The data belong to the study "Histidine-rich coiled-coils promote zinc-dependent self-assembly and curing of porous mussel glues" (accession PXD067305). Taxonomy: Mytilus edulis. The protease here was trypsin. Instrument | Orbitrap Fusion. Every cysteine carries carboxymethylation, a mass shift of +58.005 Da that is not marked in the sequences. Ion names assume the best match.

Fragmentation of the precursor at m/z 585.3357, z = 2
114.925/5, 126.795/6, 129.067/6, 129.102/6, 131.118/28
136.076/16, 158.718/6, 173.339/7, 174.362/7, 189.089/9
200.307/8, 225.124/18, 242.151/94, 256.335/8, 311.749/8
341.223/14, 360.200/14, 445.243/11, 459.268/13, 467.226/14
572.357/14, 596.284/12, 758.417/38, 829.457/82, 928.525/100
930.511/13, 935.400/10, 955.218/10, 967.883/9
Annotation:
m/z 129.067: internal-AG
m/z 225.124: b2-NH3
m/z 242.151: b2
m/z 341.223: b3
m/z 360.200: y4
m/z 459.268: y5
m/z 572.357: y6
m/z 758.417: y8
m/z 829.457: y9
m/z 928.525: y10
Shortlist:
1. LQVAGEIVGGAR (confidence 99%)
Molecular formula: C50H88N16O16
Precursor error: +0.4 ppm
Explained intensity: 67%
Cleavages seen: 6 of 11
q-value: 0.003
From protein: SLC25A12_13 (MEDL_17597, A0A8S3R2V2)
Protein positions: 491-502
Precursor neutral mass: 1168.657 Da
Order not shown by the fragments: L1-Q2, G5-E6, G9-R12